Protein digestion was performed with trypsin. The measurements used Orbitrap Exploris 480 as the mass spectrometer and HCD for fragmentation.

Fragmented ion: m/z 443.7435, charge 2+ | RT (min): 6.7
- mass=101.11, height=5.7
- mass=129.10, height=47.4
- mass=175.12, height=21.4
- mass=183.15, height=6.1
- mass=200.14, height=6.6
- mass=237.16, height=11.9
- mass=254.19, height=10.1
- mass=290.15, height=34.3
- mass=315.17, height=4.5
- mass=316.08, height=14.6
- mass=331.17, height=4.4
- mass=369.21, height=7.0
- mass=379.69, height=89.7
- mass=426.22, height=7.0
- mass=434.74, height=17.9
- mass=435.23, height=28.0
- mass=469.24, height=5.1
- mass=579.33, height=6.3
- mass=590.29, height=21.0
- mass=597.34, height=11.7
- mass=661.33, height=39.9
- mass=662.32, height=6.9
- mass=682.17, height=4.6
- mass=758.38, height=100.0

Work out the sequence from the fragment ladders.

Precursor m/z 443.7435 at 2+ works out to 885.472 Da neutral mass.

From the C-terminus, the y series, with water plus one proton (19.018) as its origin:
y1 175.12: +156.10 = R
y2 290.15: +115.03 = D
y ion 590.29: +300.14 = a gap (could be H + Y, or N + W, in either order)
y ion 661.33: +71.04 = A
y ion 758.38: +97.05 = P
Difference between MH+ and the last y ion: 128.10 = K

These steps get as far as KPA(300.14 Da)DR, leaving the gaps open.

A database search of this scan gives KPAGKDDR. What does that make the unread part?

Gap 300.14 -> GKD (300.143)
Peptide mass: 885.467 Da (calculated).

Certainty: 99%
Peak identities:
mz,ion
101.11,a1
175.12,y1
290.15,y2
331.17,y6(2+)
379.69,y7(2+)
434.74,p-H2O(2+)
435.23,p-NH3(2+)
469.24,PAGKD internal
579.33,b6-H2O
590.29,y5
597.34,b6
661.33,y6
758.38,y7